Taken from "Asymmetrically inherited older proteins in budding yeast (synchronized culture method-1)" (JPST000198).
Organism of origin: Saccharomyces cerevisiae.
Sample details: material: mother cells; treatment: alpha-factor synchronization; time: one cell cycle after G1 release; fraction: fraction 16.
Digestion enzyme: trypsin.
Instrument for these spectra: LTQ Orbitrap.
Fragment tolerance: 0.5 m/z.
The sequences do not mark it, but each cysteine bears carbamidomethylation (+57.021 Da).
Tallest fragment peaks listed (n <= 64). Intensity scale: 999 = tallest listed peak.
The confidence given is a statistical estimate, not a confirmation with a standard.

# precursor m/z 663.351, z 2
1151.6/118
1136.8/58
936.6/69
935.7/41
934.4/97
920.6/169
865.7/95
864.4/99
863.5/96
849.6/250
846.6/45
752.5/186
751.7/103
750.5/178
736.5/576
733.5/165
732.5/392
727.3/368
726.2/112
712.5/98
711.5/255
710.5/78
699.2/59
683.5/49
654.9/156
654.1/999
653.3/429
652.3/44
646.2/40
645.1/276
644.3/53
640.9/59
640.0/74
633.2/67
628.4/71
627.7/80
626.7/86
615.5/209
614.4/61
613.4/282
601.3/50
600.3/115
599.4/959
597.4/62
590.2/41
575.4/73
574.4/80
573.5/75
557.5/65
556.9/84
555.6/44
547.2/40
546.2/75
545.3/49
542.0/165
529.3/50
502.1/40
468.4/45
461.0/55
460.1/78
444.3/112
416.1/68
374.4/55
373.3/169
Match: AGNYALHPEVVR
Match probability: 0.99
Chemical formula: C59H92N18O17 | Bonds covered: 6 of 11 | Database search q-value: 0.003 | Protein match: NADPH dehydrogenase 3 (OYE3, P41816) | Residues whose order the peaks leave open: A1-Y4, P8-E9
Marked peaks:
y(3): 373.3
y(3) isotope: 374.4
b(6): 590.2
y(5): 599.4
y(5) isotope: 600.3
precursor-H2O 2+: 654.1
b(7): 727.3
y(6): 736.5
y(7): 849.6
y(8): 920.6
b(11): 1151.6